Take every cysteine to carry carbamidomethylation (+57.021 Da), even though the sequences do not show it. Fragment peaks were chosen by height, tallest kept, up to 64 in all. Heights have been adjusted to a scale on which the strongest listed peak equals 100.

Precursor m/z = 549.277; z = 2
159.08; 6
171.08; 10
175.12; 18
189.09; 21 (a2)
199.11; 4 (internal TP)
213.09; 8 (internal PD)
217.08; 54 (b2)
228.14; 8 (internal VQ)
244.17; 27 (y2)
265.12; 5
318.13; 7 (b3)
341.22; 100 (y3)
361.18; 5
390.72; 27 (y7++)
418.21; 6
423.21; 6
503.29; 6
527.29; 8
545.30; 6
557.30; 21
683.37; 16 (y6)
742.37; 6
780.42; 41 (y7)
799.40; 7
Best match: TDTPDVQPPK [99%]
Formula: C47H76N12O18
Calculated monoisotopic mass: 1096.5401 Da
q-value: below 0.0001
Source protein: UPF0250 protein PA3998 (PA3998, Q9X6V8)
Residues: 2-11
Species: Pseudomonas aeruginosa
Order not fixed by the main ion series: T1-D2, D5-Q7, P9-K10

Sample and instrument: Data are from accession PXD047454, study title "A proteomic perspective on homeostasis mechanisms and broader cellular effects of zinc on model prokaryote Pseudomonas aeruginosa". Species sampled: Pseudomonas aeruginosa PAO1. Experimental condition: material: cells; medium: M9 minimal medium; time: 16 h (mid-log phase). The digest was prepared with trypsin. The instrument was Q Exactive.